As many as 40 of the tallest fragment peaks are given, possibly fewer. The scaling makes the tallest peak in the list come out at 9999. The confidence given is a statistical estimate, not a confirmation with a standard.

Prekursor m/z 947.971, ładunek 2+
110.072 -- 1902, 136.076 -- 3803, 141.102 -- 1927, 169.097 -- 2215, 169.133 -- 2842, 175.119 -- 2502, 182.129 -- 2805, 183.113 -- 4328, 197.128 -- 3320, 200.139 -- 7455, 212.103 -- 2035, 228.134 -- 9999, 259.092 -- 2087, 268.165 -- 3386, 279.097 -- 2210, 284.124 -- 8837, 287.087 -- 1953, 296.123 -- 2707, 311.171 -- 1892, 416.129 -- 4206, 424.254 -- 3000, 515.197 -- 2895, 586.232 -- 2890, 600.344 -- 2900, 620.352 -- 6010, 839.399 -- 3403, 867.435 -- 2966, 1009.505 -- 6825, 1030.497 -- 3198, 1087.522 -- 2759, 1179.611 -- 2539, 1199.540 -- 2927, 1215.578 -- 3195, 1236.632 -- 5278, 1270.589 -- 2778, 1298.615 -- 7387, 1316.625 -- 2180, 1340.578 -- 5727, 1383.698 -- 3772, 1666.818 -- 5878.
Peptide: VPLHYAADYGQTAVLNY
Chance of being right: 0.90
PTMs: none
Elemental formula: C88H127N21O26
Share of listed intensity explained: 25%
Cleavages seen: 7 of 16
Observed mass: 1893.927 Da
Order not shown by the fragments: V1-P2, L3-D8, A13-L15, N16-Y17
Ions assigned:
110.072 -- 1902 [imm H], 136.076 -- 3803 [imm Y], 141.102 -- 1927 [?], 169.097 -- 2215 [?], 169.133 -- 2842 [a2], 175.119 -- 2502 [?], 182.129 -- 2805 [?], 183.113 -- 4328 [?], 197.128 -- 3320 [b2], 200.139 -- 7455 [?], 212.103 -- 2035 [?], 228.134 -- 9999 [?], 259.092 -- 2087 [?], 268.165 -- 3386 [?], 279.097 -- 2210 [y2-NH3], 284.124 -- 8837 [?], 287.087 -- 1953 [?], 296.123 -- 2707 [y2], 311.171 -- 1892 [?], 416.129 -- 4206 [?], 424.254 -- 3000 [?], 515.197 -- 2895 [?], 586.232 -- 2890 [?], 600.344 -- 2900 [?], 620.352 -- 6010 [?], 839.399 -- 3403 [?], 867.435 -- 2966 [b8], 1009.505 -- 6825 [?], 1030.497 -- 3198 [b9], 1087.522 -- 2759 [b10], 1179.611 -- 2539 [?], 1199.540 -- 2927 [?], 1215.578 -- 3195 [b11], 1236.632 -- 5278 [?], 1270.589 -- 2778 [?], 1298.615 -- 7387 [b12-H2O], 1316.625 -- 2180 [b12], 1340.578 -- 5727 [?], 1383.698 -- 3772 [?], 1666.818 -- 5878 [?].

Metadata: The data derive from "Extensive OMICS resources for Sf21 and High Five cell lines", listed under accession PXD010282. Organisms in this study: Spodoptera frugiperda and Trichoplusia ni. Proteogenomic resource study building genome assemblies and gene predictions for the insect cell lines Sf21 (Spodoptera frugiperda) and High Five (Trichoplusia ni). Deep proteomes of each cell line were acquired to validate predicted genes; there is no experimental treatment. Sample conditions: strain: Sf21; material: cells; extract: tryptic peptides, high pH reversed-phase prefractionated; method: MaxQuant Andromeda peak list, HCD FTMS. Cleavage enzyme: trypsin. Processing: isotope clusters collapsed and converted to charge 1; other peaks left as measured.